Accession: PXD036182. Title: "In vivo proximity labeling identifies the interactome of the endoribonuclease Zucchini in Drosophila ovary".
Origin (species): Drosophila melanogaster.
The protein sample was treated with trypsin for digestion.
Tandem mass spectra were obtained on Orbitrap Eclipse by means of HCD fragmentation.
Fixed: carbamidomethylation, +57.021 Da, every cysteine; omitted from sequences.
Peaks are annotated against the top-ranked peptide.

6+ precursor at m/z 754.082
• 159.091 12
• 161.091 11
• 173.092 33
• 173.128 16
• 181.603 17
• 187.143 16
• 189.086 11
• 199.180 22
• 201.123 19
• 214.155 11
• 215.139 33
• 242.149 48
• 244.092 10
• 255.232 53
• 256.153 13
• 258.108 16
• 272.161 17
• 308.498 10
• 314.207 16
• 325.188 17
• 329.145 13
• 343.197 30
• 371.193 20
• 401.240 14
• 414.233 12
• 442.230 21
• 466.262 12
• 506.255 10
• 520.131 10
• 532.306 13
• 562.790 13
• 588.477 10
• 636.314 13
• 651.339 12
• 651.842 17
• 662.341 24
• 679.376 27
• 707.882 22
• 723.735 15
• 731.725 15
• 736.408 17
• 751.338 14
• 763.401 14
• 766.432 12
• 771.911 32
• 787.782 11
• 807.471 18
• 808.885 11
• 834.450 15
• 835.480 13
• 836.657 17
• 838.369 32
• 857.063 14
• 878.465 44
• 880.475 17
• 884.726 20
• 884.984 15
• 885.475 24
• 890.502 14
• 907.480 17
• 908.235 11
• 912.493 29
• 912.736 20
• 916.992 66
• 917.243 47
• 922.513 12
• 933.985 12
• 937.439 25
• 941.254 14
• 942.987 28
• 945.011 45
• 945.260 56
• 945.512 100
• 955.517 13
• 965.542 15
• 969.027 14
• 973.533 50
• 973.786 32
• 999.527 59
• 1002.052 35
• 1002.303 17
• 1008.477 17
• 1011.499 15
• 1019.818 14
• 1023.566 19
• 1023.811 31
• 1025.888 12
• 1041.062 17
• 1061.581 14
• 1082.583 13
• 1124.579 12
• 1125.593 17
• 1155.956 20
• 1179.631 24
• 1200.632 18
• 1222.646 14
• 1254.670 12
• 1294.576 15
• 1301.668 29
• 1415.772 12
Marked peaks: 181.603 y3++, 532.306 y5+, 679.376 y6+, 807.471 y7+, 1200.632 y10+, 1301.668 y11+, 651.339 y11++, 707.882 y12++, 771.911 y13++, 878.465 y15++, 942.987 y16++, 999.527 y17++, 242.149 b3+, 343.197 b4+, 973.533 b18++, 173.092 y3-NH3++, 763.401 y13-NH3++, 933.985 y16-H2O++, 1222.646 y21-NH3++, 325.188 b4-H2O+, 214.155 a3+, 272.161 internal GIT, 314.207 internal SLL, 401.240 internal SSLL, 651.842 y11++ iso1
Shortlist:
1. AGITSSLLLQANYIKESRIVNHLIENVQLTETYKFIGNTK, probability 90%
Modified residues: none | Formula: C203H332N54O62 | Theoretical neutral mass: 4518.4486 Da | Matched intensity: 29% | Bond coverage: 14 of 39 | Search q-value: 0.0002 | Observed mass: 4518.448 Da | Order not shown by the fragments: A1-I3, S5-R18, I19-L23, N26-V27, E31-Y33, I36-G37, N38-K40